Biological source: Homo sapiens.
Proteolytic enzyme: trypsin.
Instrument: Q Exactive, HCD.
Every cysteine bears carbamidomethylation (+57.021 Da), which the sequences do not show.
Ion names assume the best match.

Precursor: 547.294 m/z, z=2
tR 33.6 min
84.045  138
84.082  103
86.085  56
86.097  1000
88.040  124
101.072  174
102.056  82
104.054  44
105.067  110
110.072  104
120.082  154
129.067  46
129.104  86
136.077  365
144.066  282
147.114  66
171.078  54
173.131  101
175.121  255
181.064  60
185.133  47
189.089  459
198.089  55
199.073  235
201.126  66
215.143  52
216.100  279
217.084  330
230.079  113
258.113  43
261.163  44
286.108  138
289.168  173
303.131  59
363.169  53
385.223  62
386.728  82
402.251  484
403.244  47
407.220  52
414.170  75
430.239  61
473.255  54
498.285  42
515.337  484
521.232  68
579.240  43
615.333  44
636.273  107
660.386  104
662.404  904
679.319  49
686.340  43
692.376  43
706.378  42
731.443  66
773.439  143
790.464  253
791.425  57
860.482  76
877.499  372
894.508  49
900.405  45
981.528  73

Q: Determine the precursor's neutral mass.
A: A neutral mass of 1092.573 Da follows from (m/z − 1.00728) × 2.

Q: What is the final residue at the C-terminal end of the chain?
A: R, that is, arginine.

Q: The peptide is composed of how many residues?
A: It contains 9 residues.

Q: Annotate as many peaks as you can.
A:
y1 175.121
y2 289.168
y3 402.251
y4 515.337
y5 662.404
y6 790.464
y7 877.499
b2 217.084
b5 579.240
y3-NH3 385.223
y6-NH3 773.439
y7-NH3 860.482
b2-H2O 199.073
b3-H2O 286.108
b4-H2O 414.170
a1 88.040
a2 189.089
int SQ-H2O 198.089
int SQ 216.100
int FI 261.163
int SQF 363.169
imm. Q-NH3 84.045
imm. L/I 86.097
imm. Q 101.072
imm. F 120.082

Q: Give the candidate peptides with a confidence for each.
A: DTSQFILNR (0.99)

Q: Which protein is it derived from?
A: Mitochondrial import inner membrane translocase subunit Tim8 A (TIMM8A, O60220), residues 72 to 80.

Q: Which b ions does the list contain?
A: b2 and b5.

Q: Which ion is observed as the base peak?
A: m/z 86.097: imm. L/I, the immonium ion of leucine or isoleucine.